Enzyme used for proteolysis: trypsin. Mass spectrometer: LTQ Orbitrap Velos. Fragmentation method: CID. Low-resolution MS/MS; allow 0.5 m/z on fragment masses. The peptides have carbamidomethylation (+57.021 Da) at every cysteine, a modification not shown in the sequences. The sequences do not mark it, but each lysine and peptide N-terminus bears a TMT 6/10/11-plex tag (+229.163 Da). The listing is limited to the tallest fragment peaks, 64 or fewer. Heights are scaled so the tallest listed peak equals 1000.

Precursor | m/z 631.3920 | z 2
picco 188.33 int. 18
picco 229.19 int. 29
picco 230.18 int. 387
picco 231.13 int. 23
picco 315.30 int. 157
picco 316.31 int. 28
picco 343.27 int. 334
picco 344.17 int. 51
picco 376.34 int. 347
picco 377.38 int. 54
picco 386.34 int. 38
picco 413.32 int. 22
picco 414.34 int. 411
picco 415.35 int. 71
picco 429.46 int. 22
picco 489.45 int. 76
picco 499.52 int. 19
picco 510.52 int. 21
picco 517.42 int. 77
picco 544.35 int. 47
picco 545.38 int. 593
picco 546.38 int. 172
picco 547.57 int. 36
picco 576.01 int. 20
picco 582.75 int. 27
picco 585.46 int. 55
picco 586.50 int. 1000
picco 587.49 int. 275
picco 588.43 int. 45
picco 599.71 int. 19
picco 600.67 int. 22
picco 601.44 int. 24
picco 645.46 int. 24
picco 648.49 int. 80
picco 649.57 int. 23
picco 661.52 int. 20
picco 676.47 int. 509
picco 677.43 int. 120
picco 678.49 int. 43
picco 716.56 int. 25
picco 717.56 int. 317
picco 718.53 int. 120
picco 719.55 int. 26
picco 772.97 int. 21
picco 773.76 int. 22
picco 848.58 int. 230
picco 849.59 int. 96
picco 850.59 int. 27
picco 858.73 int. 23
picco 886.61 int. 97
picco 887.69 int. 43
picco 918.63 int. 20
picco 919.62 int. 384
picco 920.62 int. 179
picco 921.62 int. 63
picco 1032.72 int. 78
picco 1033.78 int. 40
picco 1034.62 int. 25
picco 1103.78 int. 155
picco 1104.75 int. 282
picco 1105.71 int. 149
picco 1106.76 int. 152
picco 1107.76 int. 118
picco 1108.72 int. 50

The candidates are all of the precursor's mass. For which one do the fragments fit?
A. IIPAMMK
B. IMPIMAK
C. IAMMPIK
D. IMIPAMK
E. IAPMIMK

C, peptide IAMMPIK.

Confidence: 99%
Annotation: 315.30 (a1), 343.27 (b1), 376.34 (y1), 377.38 (y1 isotope), 386.34 (a2), 414.34 (b2), 415.35 (b2 isotope), 489.45 (y2), 517.42 (a3), 545.38 (b3), 546.38 (b3 isotope), 586.50 (y3), 587.49 (y3 isotope), 648.49 (a4), 676.47 (b4), 677.43 (b4 isotope), 717.56 (y4), 718.53 (y4 isotope), 848.58 (y5), 849.59 (y5 isotope), 886.61 (b6), 887.69 (b6 isotope), 919.62 (y6), 920.62 (y6 isotope)